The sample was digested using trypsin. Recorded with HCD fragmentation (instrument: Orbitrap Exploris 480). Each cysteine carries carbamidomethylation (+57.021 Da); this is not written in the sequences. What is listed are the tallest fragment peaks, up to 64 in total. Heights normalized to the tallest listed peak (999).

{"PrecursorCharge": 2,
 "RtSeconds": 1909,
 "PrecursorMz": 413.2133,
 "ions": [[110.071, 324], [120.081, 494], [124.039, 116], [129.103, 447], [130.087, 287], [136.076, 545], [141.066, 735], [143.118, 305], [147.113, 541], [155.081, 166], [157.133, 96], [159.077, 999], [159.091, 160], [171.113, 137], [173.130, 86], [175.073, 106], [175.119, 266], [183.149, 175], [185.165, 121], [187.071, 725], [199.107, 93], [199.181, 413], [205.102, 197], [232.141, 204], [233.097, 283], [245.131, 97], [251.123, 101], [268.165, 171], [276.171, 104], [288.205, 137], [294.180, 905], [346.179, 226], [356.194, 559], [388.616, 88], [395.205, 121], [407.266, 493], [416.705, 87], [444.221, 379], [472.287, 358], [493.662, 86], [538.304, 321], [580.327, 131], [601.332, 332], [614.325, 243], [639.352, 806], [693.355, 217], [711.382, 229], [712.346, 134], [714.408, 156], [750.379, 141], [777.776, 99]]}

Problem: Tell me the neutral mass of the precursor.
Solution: Evaluating 2 × (m/z − 1.00728) gives 824.412 Da.

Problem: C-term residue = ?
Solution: Lysine (K)

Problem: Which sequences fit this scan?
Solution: GETMIFK
Chance of being right: 98%

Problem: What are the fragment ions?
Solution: 120.081 is immonium F; 129.103 is y1-H2O; 130.087 is y1-NH3; 147.113 is y1; 159.077 is a2; 187.071 is b2; 276.171 is y2-H2O; 294.180 is y2; 346.179 is internal TMI; 407.266 is y3; 538.304 is y4; 639.352 is y5; 750.379 is y6-H2O